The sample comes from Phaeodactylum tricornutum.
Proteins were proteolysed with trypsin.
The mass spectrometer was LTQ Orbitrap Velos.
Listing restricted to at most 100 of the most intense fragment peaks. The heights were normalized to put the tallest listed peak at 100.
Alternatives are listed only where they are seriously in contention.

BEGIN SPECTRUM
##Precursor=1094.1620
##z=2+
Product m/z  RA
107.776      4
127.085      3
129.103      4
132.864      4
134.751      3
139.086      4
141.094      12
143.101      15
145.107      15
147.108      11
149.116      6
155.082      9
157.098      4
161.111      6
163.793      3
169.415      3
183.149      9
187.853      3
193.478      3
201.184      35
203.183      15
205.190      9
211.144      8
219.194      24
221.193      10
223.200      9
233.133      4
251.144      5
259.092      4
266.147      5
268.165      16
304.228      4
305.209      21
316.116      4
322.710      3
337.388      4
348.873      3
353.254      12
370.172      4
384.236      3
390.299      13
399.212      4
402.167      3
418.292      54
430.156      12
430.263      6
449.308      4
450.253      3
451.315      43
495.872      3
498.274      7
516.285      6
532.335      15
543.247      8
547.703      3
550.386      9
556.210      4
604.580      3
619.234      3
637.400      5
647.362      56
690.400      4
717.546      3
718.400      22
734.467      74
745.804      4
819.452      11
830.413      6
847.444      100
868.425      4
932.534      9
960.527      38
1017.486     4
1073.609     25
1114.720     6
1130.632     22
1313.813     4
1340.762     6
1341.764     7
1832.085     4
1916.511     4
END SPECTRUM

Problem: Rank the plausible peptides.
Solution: [+304.2054]-INDAEILGPLIPSVK[+304.2054]
ID confidence: very high
Close rivals: none

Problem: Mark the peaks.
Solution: y1 = 451.315, y2 = 550.386, y4 = 734.467, y8 = 1114.720, b1 = 418.292, b2 = 532.335, b3 = 647.362, b4 = 718.400, b5 = 847.444, b6 = 960.527, b7 = 1073.609, b8 = 1130.632, b10 = 1340.762, b5-NH3 = 830.413, a1 = 390.299, a5 = 819.452, a6 = 932.534, internal GP-CO = 127.085, internal GP = 155.082, internal PL-CO = 183.149, internal PL = 211.144, internal LGP = 268.165, internal NDAE = 430.156, cleaved tag = 305.209, b10 isotope = 1341.764

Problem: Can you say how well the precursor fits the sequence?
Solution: Referenced to the computed m/z of 1094.1641, the error is -1.9 ppm.

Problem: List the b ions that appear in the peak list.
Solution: b1, b2, b3, b4, b5, b6, b7, b8 and b10.

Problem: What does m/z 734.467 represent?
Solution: m/z: 734.467 | Ion: y4 | Description: the last 4 residues (PSVK), charge 1+